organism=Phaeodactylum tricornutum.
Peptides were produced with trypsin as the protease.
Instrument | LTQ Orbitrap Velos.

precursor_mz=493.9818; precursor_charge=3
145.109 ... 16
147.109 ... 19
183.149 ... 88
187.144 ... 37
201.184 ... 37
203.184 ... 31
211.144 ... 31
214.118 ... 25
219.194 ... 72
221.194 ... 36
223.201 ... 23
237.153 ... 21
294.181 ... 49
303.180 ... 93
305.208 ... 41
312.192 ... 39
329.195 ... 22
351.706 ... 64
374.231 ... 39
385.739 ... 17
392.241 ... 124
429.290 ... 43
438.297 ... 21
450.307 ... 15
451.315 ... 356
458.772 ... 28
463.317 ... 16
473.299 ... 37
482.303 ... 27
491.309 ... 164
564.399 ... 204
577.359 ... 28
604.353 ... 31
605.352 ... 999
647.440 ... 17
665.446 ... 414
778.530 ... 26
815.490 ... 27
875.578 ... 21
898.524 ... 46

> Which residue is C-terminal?
The residue is lysine (K).

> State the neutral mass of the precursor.
From (m/z − 1.00728) × 3 we get 1478.924 Da.

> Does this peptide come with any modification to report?
Yes, it is modified: an iTRAQ 8-plex tag on the N-terminus and an iTRAQ 8-plex tag on K8.

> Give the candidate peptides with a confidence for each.
[+304.2054]-SVNPLTLK[+304.2054], probability 0.99

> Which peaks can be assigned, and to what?
183.15 [int(PL-CO)], 211.14 [int(PL)], 214.12 [int(VN)], 294.18 [int(PLT-H2O)], 305.21 [cleaved tag], 312.19 [int(PLT)], 392.24 [b1+], 429.29 [y5-H2O++], 438.30 [y5++], 451.32 [y1+], 463.32 [a2+], 473.30 [b2-H2O+], 491.31 [b2+], 564.40 [y2+], 577.36 [a3+], 605.35 [b3+], 647.44 [y3-H2O+], 665.45 [y3+], 778.53 [y4+], 815.49 [b5+], 875.58 [y5+], 898.52 [b6-H2O+]

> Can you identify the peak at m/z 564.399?
For m/z 564.399, the assignment is y2+: the last 2 residues (LK), charge 1+.

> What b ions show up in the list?
b1, b2, b3 and b5.

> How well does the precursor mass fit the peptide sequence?
Theory gives m/z 493.9833; the error is then -3.1 ppm.